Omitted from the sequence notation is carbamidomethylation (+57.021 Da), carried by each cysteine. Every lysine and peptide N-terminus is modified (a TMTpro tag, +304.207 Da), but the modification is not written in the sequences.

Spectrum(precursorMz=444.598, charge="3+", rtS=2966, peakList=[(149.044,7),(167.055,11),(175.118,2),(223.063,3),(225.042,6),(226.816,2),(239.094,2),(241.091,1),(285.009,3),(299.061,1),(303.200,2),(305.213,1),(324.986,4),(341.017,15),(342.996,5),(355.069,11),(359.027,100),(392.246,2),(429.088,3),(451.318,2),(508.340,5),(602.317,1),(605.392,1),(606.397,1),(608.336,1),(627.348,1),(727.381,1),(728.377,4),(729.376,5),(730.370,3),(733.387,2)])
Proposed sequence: SFSTPGK (90%)
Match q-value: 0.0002; Residues the ladder does not order: F2-T4
Fragment assignments: {"451.318": "y1 +K", "508.340": "y2 +G", "605.392": "y3 +P", "303.200": "y3²⁺", "392.246": "b1 +S", "608.336": "b3-H2O", "305.213": "cleaved tag"}

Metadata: The sample was digested using trypsin. Analysis was carried out on Orbitrap Fusion Lumos.